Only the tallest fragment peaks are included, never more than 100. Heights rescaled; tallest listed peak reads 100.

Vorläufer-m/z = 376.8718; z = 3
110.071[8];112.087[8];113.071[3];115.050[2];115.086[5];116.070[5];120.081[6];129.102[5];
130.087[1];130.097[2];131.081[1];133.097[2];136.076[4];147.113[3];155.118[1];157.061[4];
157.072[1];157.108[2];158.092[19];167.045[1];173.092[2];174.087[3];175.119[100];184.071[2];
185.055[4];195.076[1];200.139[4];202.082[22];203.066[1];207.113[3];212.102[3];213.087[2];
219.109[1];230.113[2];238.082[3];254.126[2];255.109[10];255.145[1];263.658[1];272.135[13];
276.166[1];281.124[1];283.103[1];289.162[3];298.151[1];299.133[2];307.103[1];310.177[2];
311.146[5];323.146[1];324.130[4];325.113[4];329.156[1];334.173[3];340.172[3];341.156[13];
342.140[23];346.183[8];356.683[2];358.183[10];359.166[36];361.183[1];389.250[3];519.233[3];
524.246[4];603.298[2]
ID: [Carbamidomethyl]-GRQFGHLTR
Est. probability: 0.70
Competing matches: other [0.30]
Precursor neutral mass: 1127.594 Da
Ions assigned:
ion	m/z
y1	175.12
y1-NH3	158.09
Imm-H	110.07
Imm-R-NH3	112.09
Imm-F	120.08
y3	389.25
b5	603.30
y1-H2O	157.11
b2-NH3	254.13
b1	115.05
y4-NH3++	255.15
y4++	263.66
y2	276.17

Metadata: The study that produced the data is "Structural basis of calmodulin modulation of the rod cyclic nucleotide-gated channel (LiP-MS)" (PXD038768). Organism of origin: Bos taurus. The sample: material: rod outer segment membranes. The protein sample was treated with trypsin for digestion. Run on Orbitrap Exploris 480, fragmented with HCD.